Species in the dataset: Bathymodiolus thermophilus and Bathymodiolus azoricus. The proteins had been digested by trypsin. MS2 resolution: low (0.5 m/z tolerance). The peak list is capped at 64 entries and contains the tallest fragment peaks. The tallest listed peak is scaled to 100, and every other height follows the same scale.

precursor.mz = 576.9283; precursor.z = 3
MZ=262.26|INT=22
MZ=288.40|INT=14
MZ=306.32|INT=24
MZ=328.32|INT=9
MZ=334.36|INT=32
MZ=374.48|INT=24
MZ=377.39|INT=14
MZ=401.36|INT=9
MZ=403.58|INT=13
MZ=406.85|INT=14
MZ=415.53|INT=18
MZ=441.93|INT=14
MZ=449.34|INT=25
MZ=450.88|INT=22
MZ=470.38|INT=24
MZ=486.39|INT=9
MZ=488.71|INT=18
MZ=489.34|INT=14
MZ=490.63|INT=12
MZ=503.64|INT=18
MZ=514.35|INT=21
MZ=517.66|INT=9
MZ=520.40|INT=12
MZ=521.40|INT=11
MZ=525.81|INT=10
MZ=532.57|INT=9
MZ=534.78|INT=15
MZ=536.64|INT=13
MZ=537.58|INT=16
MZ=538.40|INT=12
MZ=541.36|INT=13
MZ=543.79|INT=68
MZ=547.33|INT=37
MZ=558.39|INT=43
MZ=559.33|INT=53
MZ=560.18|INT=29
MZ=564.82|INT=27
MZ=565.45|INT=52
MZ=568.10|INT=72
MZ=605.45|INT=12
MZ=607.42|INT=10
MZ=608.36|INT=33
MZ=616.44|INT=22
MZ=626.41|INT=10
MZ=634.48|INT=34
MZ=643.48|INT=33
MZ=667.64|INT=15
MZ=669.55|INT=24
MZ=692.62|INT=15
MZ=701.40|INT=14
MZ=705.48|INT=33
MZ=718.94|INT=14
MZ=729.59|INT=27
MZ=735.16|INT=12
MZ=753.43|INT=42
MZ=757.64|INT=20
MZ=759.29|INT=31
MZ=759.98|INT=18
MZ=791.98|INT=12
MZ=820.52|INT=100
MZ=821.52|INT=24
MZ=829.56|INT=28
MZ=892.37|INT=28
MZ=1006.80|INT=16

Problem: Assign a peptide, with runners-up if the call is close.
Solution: VNNWEWM(ox)DTYLNK
How sure: 0.99

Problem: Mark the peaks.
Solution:
328.32: b3
374.48: y3
377.39: y6 2+
415.53: b6 2+
450.88: y7 2+
514.35: b4
520.40: y4-NH3
537.58: y4 or b8-H2O 2+
543.79: y8 2+
608.36: y9 2+
626.41: b5-NH3
643.48: b5
701.40: y10 2+
735.16: b11 2+
753.43: y6
791.98: b12 2+
829.56: b6